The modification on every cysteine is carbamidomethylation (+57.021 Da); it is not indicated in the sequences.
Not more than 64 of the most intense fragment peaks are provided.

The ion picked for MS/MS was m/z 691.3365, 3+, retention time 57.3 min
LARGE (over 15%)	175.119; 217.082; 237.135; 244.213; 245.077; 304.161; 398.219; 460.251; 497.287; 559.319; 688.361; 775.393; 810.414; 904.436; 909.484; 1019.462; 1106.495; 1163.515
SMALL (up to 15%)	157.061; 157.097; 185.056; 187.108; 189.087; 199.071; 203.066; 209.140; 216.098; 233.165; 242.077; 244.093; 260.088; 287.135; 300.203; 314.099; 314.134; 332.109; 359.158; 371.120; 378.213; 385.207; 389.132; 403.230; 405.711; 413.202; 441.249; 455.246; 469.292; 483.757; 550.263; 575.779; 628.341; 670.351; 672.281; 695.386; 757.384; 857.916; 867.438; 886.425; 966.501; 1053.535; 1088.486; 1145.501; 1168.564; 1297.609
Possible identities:
#1 FIHVPTDVGSDESEVGVER | 99%
Calculated monoisotopic mass: 2070.9858 Da; Share of listed intensity explained: 91%; Cleavages seen: 15 of 18; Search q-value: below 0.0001; Protein: Proteasome regulatory subunit, putative (EHI_030170, C4M451); Stretches of unproven order: F1-H3, P5-T6
Identified fragments: 175.119 = y1 | 304.161 = y2 | 403.230 = y3 | 460.251 = y4 | 559.319 = y5 | 688.361 = y6 | 775.393 = y7 | 904.436 = y8 | 1019.462 = y9 | 1106.495 = y10 | 1163.515 = y11 | 398.219 = b3 | 497.287 = b4 | 695.386 = b6 | 810.414 = b7 | 405.711 = b7++ | 909.484 = b8 | 455.246 = b8++ | 966.501 = b9 | 483.757 = b9++ | 1053.535 = b10 | 1168.564 = b11 | 1297.609 = b12 | 287.135 = y2-NH3 | 670.351 = y6-H2O | 757.384 = y7-H2O | 886.425 = y8-H2O | 1088.486 = y10-H2O | 1145.501 = y11-H2O | 575.779 = b11-H2O++ | 233.165 = a2 | 469.292 = a4 | 157.097 = int. VG | 185.056 = int. SD-H2O | 189.087 = int. TD-CO | 199.071 = int. TD-H2O | 203.066 = int. SD | 209.140 = int. HV-CO | 217.082 = int. TD | 237.135 = int. HV | 242.077 = int. GSD-H2O | 245.077 = int. DE | 260.088 = int. GSD | 314.099 = int. SDE-H2O | 314.134 = int. PTD | 332.109 = int. SDE | 359.158 = int. DVGS | 385.207 = int. EVGV | 389.132 = int. GSDE | 413.202 = int. VPTD

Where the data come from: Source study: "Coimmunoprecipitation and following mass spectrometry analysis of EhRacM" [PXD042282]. The origin of the sample is Entamoeba histolytica HM-1:IMSS. Conditions of this sample: strain: HM-1:IMSS; material: trophozoites; genotype: empty vector (pEhEx-HA mock); treatment: DSP crosslinking; medium: BIS medium; extract: anti-HA co-immunoprecipitation eluate. Digested with trypsin. Instrument of acquisition: Orbitrap Fusion Lumos.